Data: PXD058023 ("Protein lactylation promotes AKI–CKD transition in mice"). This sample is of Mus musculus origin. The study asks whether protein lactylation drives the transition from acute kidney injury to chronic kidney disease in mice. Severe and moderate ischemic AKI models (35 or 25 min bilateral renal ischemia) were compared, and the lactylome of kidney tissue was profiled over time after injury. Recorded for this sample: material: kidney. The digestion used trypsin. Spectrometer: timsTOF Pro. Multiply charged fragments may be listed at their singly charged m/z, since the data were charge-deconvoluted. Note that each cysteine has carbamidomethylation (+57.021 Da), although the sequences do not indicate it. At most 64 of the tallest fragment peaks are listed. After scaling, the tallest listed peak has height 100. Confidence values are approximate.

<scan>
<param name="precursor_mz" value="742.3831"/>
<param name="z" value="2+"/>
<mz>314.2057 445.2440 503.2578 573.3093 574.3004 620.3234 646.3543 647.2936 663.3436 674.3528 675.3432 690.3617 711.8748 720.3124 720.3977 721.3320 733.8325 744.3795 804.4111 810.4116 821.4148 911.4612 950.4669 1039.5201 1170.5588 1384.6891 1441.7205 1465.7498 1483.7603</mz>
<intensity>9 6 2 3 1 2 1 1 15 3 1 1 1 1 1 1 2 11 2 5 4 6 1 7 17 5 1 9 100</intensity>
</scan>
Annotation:
y5	663.3436
y6	810.4116
y7	911.4612
y8	1039.5201
y9	1170.5588
y10	1384.6891
b2	314.2057
b3	445.2440
b4	573.3093
b5	674.3528
b6	821.4148
a5	646.3543
precursor	1483.7603
Candidates, best first:
1. VK(+86.04)MQTFPDLYR (confidence 90%)
Elemental formula: C68H106N16O19S
Monoisotopic mass: 1482.7541 Da
Explained intensity: 82%
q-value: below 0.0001
Source protein: Mitochondrial ornithine transporter 1 (Slc25a15, Q9WVD5)
Position in protein: 35-45
Organism: Mus musculus
Precursor neutral mass: 1482.752 Da
Order not fixed by the main ion series: P7-R11